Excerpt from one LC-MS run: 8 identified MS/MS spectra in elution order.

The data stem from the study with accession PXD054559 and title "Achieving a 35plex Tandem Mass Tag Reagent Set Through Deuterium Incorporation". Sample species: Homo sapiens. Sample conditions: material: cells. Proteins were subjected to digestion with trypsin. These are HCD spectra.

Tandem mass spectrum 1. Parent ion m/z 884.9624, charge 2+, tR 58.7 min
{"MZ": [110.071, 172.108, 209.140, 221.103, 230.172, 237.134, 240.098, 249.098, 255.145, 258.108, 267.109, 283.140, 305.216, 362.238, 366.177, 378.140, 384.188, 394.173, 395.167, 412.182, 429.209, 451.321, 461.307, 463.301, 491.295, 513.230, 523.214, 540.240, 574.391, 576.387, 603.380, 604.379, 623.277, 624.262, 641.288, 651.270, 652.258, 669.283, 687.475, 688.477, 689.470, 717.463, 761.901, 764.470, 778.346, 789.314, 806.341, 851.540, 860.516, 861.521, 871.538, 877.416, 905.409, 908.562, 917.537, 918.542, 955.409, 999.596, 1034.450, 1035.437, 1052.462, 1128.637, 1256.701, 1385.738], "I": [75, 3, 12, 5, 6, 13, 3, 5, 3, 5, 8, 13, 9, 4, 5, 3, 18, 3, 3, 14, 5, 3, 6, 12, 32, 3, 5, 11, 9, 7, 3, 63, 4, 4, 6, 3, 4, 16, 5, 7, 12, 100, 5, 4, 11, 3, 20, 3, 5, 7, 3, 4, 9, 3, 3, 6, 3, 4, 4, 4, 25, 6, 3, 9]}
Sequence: (+304.21)-WLIPGQEQEHVE (almost certain, 99%)
Modifications: a TMTpro tag on the N-terminus | Chemical formula: C74[13C]7H122N18[15N]2O24 | Explained intensity: 77% | Stretches of unproven order: V11-E12
Ions assigned:
ion	m/z
immonium H	110.071
int. HV-28	209.140
int. HV	237.134
int. QE-18	240.098
int. EH-18	249.098
int. QE	258.108
int. EH	267.109
int. PGQ	283.140
intact tag	305.216
y3-18	366.177
y3	384.188
int. QEH	395.167
int. PGQE	412.182
a1	463.301
b1	491.295
y4	513.230
int. PGQEQ	540.240
a2	576.387
b2	604.379
y5-18	623.277
y5-17	624.262
y5	641.288
int. PGQEQE	669.283
a3	689.470
b3	717.463
b10^2	761.901
b5	871.538
y8	955.409
b6	999.596
y9-18	1034.450
y9-17	1035.437
y9	1052.462
b7	1128.637
b8	1256.701
b9	1385.738

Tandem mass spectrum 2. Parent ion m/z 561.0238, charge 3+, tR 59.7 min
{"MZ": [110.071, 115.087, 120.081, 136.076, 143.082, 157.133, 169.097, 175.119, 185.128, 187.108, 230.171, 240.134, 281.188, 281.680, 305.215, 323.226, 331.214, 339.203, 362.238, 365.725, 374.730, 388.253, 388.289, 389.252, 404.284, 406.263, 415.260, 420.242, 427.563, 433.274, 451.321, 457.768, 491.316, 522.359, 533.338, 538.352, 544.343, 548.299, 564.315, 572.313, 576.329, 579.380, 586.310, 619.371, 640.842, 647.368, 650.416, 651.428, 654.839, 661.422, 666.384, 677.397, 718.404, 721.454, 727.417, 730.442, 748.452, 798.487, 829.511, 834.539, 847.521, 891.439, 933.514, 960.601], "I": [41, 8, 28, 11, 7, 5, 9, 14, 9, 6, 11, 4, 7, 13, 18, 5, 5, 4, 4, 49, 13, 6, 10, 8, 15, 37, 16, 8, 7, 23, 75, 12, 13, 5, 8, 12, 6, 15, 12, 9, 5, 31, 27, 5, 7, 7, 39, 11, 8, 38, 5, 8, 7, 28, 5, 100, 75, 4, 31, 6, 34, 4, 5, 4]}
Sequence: (+304.21)-VSAVSVLAAQK(+304.21) (almost certain, 99%)
Modifications: a TMTpro tag on the N-terminus and a TMTpro tag on K11 | Chemical formula: C63[13C]14H135N15[15N]4O21 | Explained intensity: 54% | Stretches of unproven order: A3-V4
Ions assigned:
ion	m/z
int. AA-28	115.087
int. AA	143.082
int. LA-28	157.133
int. VS-18	169.097
int. LA	185.128
int. VS	187.108
y2-17^2	281.680
intact tag	305.215
b1	404.284
y1	451.321
b2	491.316
b3-18	544.343
y2	579.380
y3	650.416
b4	661.422
y4	721.454
b5-18	730.442
b5	748.452
b6-18	829.511
y5	834.539
b6	847.521
b7	960.601

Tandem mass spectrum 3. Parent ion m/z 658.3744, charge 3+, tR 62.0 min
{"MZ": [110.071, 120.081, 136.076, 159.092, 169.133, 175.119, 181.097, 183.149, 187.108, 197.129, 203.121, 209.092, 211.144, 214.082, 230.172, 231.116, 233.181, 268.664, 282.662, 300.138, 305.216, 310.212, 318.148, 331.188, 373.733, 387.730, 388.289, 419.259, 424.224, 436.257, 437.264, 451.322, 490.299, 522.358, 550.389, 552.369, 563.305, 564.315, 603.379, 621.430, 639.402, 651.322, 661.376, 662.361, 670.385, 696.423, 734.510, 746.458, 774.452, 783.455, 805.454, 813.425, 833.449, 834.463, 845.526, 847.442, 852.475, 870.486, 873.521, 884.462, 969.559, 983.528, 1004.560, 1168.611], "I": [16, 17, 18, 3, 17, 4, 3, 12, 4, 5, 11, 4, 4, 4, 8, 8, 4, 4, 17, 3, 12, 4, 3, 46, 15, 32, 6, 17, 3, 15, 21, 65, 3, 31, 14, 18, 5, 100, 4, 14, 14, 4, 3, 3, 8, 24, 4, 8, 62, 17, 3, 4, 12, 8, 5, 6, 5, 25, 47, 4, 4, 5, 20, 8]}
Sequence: (+304.21)-MQPLVMVSSGSTK(+304.21) (almost certain, 99%)
Modifications: a TMTpro tag on the N-terminus and a TMTpro tag on K13 | Chemical formula: C73[13C]14H151N17[15N]4O25S2 | Explained intensity: 54% | Stretches of unproven order: P3-L4
Ions assigned:
ion	m/z
int. PL-28	183.149
int. VS	187.108
int. VM-28	203.121
int. PL	211.144
int. VM	231.116
int. MVS-18	300.138
intact tag	305.216
int. PLV	310.212
int. MVS	318.148
b1	436.257
y1	451.322
y2	552.369
b2	564.315
y3	639.402
y4	696.423
a4	746.458
b4	774.452
y5	783.455
a5	845.526
y6-18	852.475
y6	870.486
b5	873.521
y7	969.559
b6	1004.560

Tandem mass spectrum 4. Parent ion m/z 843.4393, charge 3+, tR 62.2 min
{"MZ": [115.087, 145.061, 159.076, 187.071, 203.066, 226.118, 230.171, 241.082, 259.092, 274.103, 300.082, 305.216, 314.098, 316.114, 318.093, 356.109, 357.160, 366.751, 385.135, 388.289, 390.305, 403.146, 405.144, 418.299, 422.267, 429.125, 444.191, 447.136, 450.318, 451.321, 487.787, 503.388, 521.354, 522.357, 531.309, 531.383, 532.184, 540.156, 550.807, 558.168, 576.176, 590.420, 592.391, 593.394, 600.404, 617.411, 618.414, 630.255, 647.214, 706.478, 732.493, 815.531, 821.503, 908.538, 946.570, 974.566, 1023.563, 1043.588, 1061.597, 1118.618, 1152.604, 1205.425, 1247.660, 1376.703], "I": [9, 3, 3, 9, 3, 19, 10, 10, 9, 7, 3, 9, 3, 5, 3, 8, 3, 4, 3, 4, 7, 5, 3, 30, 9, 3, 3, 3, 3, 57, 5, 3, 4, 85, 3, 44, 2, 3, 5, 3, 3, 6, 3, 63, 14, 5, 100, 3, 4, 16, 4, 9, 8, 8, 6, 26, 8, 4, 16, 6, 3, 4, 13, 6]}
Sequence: (+304.21)-LLSPQMSGEEEDSDLAAK(+304.21) (almost certain, 99%)
Modifications: a TMTpro tag on the N-terminus and a TMTpro tag on K18 | Chemical formula: C95[13C]14H180N22[15N]4O39S | Explained intensity: 85% | Stretches of unproven order: P4-M6
Ions assigned:
ion	m/z
int. SG	145.061
int. GE-28	159.076
int. GE	187.071
int. DS	203.066
int. PQ	226.118
int. EE-18	241.082
int. EE	259.092
int. SGE	274.103
int. DSD-18	300.082
intact tag	305.216
int. GEE	316.114
int. DSD	318.093
int. PQM	357.160
a1	390.305
int. SGEE	403.146
int. MSGE	405.144
b1	418.299
int. SPQM	444.191
int. EDSD	447.136
y1	451.321
a2	503.388
y2	522.357
b2	531.383
a3	590.420
y3	593.394
b3-18	600.404
b3	618.414
int. PQMSGE	630.255
y4	706.478
y5	821.503
y6	908.538
a6	946.570
b6	974.566
y7	1023.563
b7-18	1043.588
b7	1061.597
b8	1118.618
y8	1152.604
b9	1247.660
b10	1376.703

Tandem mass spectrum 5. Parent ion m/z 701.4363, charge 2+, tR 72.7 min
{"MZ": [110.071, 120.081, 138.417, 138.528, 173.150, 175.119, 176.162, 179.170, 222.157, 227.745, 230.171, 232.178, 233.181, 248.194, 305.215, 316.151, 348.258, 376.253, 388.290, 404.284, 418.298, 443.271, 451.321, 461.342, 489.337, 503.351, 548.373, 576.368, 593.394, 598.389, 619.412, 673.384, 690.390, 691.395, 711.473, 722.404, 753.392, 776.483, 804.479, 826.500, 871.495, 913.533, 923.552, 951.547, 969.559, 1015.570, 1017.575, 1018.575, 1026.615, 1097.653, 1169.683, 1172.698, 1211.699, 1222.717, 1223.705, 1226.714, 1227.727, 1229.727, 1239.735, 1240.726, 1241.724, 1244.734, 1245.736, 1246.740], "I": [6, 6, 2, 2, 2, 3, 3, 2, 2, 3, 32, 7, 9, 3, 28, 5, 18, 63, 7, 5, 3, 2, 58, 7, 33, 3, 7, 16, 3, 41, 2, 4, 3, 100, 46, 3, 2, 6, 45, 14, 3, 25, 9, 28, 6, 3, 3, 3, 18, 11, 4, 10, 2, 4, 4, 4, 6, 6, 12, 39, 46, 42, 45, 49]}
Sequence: (+304.21)-ALSDLFK(+304.21) (almost certain, 99%)
Modifications: a TMTpro tag on the N-terminus and a TMTpro tag on K7 | Chemical formula: C53[13C]14H110N10[15N]4O17 | Explained intensity: 58% | Stretches of unproven order: none
Ions assigned:
ion	m/z
immonium F	120.081
intact tag	305.215
int. LSD	316.151
a1	348.258
b1	376.253
y1	451.321
a2	461.342
b2	489.337
a3	548.373
b3	576.368
y2	598.389
b4-18	673.384
b4	691.395
y3	711.473
a5	776.483
b5	804.479
y4	826.500
y5	913.533
a6	923.552
b6	951.547
y6	1026.615

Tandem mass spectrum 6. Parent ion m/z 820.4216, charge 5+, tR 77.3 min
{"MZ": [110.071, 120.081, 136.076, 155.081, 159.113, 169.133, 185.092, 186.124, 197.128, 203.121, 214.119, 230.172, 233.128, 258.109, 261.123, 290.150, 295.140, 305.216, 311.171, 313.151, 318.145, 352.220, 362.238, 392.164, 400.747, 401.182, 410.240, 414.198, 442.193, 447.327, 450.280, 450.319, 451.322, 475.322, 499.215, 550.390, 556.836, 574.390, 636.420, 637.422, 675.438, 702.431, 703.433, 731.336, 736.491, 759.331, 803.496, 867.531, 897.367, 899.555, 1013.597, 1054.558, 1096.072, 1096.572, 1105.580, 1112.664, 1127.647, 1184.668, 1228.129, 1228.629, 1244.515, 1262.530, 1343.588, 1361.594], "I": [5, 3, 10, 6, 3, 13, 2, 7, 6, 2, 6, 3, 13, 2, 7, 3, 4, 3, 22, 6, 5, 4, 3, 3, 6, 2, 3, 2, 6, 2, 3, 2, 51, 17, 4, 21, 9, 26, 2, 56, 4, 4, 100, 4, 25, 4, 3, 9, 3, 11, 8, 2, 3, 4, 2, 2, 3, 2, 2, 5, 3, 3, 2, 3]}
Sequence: (+304.21)-GLVEPVNVVDNGDGTHTVTYTPSQEGPYMVSVK(+304.21) (highly likely, 90%)
Modifications: a TMTpro tag on the N-terminus and a TMTpro tag on K33 | Chemical formula: C168[13C]14H287N41[15N]4O59S | Explained intensity: 87% | Stretches of unproven order: P5-V6, V9-H16, T17-V18, T19-E25, P27-Y28
Ions assigned:
ion	m/z
immonium H	110.071
immonium Y	136.076
int. GP	155.081
int. PV-28	169.133
int. PS	185.092
int. VN-28	186.124
int. PV	197.128
int. VN	214.119
int. PY-28	233.128
int. QE	258.109
int. PY	261.123
int. PSQ-18	295.140
intact tag	305.216
int. PVN	311.171
int. PSQ	313.151
int. GPY	318.145
b1	362.238
int. PYM	392.164
int. PVNV	410.240
int. TPSQ	414.198
int. PSQE	442.193
a2	447.327
y1	451.322
b2	475.322
int. PSQEG	499.215
y2	550.390
b3	574.390
y3	637.422
a4	675.438
b4	703.433
y4	736.491
y5	867.531
b6	899.555
b7	1013.597
b18^2	1054.558
y17^2	1096.072
b19-17^2	1096.572
b8	1112.664
y7	1127.647
y8	1184.668
b21-18^2	1228.129
b21-17^2	1228.629

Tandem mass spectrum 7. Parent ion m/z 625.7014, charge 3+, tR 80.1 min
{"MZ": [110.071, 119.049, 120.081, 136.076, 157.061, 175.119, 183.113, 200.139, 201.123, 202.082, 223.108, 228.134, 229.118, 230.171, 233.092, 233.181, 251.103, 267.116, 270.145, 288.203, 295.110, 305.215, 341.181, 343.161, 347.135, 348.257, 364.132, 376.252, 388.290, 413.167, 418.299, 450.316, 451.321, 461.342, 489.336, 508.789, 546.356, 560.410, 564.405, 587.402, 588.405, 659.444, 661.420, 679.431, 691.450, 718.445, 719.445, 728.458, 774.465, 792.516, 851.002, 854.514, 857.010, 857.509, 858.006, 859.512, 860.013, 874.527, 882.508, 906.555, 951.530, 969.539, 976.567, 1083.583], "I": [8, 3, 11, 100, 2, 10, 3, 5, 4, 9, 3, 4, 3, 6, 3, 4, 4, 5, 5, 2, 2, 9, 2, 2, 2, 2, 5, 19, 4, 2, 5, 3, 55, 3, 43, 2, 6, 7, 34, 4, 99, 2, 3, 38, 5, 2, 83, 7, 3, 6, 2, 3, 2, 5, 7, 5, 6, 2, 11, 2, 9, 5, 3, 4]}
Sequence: (+304.21)-ALVMYSNLDLK(+304.21) (almost certain, 99%)
Modifications: a TMTpro tag on the N-terminus and a TMTpro tag on K11 | Chemical formula: C73[13C]14H145N15[15N]4O23S | Explained intensity: 82% | Stretches of unproven order: none
Ions assigned:
ion	m/z
immonium Y	136.076
int. NL-28	200.139
int. LD-28	201.123
int. SN	202.082
int. YS-28	223.108
int. NL	228.134
int. LD	229.118
int. YS-18	233.092
int. YS	251.103
int. MY-28	267.116
int. MY	295.110
intact tag	305.215
int. NLD	343.161
a1	348.257
b1	376.252
y1	451.321
a2	461.342
b2	489.336
a3	560.410
y2	564.405
b3	588.405
y3-18	661.420
y3	679.431
a4	691.450
b4	719.445
y4	792.516
a5	854.514
b5	882.508
y5	906.555
b6-18	951.530
b6	969.539
y6-17	976.567
b7	1083.583

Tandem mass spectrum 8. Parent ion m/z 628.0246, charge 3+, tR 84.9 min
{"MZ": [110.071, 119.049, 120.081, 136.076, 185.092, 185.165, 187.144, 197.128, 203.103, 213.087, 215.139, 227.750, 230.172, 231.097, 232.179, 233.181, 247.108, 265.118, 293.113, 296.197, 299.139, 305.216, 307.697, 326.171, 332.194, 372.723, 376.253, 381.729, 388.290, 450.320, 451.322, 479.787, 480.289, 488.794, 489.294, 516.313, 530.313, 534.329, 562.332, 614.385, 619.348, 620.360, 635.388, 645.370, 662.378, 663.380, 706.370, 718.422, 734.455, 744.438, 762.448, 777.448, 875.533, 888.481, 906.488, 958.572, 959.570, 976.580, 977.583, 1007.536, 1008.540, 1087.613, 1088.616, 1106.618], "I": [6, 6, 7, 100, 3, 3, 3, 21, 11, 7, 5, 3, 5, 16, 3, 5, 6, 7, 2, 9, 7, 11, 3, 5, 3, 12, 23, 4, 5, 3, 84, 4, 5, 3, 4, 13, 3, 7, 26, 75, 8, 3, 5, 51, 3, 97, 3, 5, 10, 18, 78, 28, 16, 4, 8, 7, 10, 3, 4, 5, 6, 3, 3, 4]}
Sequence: (+304.21)-AWTVLTEYYK(+304.21) (almost certain, 99%)
Modifications: a TMTpro tag on the N-terminus and a TMTpro tag on K10 | Chemical formula: C78[13C]14H138N14[15N]4O23 | Explained intensity: 81% | Stretches of unproven order: none
Ions assigned:
ion	m/z
immonium Y	136.076
int. LT-28	187.144
int. LT-18	197.128
int. TE-28	203.103
int. TE-18	213.087
int. LT	215.139
int. TE	231.097
int. EY-28	265.118
int. EY	293.113
intact tag	305.216
y2^2	307.697
b1	376.253
y1	451.322
b2	562.332
y2	614.385
a3	635.388
b3-18	645.370
b3	663.380
a4	734.455
b4-18	744.438
b4	762.448
y3	777.448
b5	875.533
y4-18	888.481
y4	906.488
b6-18	958.572
b6	976.580
b6 iso1	977.583
y5	1007.536
y5 iso1	1008.540
b7-18	1087.613
b7-18 iso1	1088.616